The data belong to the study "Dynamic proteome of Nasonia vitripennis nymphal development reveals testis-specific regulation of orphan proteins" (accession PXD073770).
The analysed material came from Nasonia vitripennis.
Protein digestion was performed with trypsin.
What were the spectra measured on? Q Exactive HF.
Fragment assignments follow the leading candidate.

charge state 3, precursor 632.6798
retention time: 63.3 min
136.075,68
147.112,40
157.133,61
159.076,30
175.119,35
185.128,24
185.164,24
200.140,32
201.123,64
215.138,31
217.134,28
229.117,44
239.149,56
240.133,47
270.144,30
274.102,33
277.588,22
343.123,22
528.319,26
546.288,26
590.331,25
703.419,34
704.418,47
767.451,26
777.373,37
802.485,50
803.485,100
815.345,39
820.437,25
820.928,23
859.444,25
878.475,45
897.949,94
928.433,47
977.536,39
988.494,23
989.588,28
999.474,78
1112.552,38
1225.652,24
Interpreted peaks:
- 147.11: y1 +K
- 815.35: y7
- 928.43: y8 +L
- 999.47: y9 +A
- 1112.55: y10 +I
- 1225.65: y11 +L
- 820.44: y15²⁺
- 200.14: y2-H2O
- 201.12: y2-NH3
- 239.15: b2-H2O
- 240.13: b2-NH3
- 767.45: b7-NH3
- 590.33: b11-NH3²⁺
- 528.32: internal PFGLL
What it could be:
1. QKPFGLLIALDEHESAK (90%)
PTMs: none; Molecular formula: C86H138N22O26; Calculated mass: 1895.0153 Da; Precursor mass error: +1.2 ppm; Matched intensity: 36%; Bond coverage: 7 of 16; Protein match: P-type domain-containing protein (A0A7M7TAM9); Organism: Nasonia vitripennis